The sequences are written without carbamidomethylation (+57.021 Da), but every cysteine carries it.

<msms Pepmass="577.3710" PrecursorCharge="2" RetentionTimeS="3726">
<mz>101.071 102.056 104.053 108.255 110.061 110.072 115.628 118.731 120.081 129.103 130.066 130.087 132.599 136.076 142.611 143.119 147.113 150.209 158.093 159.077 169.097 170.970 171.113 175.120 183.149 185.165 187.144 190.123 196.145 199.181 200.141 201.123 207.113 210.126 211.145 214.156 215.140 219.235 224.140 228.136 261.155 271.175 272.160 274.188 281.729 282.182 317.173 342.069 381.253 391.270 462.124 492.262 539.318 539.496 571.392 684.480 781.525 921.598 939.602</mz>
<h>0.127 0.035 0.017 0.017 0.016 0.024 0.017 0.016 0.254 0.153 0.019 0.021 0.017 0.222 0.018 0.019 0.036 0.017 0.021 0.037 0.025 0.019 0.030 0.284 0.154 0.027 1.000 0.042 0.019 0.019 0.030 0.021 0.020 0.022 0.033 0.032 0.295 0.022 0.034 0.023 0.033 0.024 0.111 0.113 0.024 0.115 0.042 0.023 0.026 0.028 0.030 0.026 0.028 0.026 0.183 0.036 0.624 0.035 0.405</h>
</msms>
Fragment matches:
y1	175.120
y5	571.392
y6	684.480
y7	781.525
y7^2	391.270
y9	939.602
b2	215.140
b3	272.160
y1-NH3	158.093
y2-NH3	271.175
y9-H2O	921.598
a2	187.144
int. LG-CO	143.119
int. GT	159.077
int. LG	171.113
int. PI-CO	183.149
int. PI	211.145
int. PIA	282.182
int. PIAV	381.253
Plausible peptides:
- TLGTPIAVLLR (firm, 99%)
Chemical formula: C53H96N14O14
Calculated mass: 1152.7230 Da
Precursor mass error: +3.8 ppm
Matched intensity: 67%
Backbone bonds with an ion: 6 of 10
Order not shown by the fragments: T1-L2, A7-L10

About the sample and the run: The sample: material: cell pellet. Protease for the digest: trypsin. Instrument = Q Exactive.